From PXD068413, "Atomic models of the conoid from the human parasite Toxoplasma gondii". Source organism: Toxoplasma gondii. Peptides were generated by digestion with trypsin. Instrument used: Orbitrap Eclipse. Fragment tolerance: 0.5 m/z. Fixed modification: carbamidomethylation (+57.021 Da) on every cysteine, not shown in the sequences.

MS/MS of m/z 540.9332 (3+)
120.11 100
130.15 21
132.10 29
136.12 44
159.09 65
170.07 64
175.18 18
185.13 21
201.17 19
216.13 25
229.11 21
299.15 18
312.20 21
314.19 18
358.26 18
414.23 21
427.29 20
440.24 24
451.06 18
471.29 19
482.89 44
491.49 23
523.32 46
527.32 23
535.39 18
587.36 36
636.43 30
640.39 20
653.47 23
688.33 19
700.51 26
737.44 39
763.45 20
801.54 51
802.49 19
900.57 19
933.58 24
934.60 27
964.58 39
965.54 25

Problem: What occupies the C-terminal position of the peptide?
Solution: Arginine (R)

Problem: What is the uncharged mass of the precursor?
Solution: By the relation M = (m/z − 1.00728) × 3, M is 1619.778 Da.

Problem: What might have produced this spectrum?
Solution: WEDLLYTLM[+15.9949]QHR
Estimated confidence: 0.99

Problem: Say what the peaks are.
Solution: 136.12 = Y immonium, 159.09 = W immonium, 175.18 = y1, 216.13 = b3^2+, 312.20 = y2, 440.24 = y3, 482.89 = y7^2+, 535.39 = parent-H2O^3+, 587.36 = y4, 653.47 = y10^2+, 700.51 = y5, 801.54 = y6, 964.58 = y7, 965.54 = y7 M+1

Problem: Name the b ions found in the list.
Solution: b3.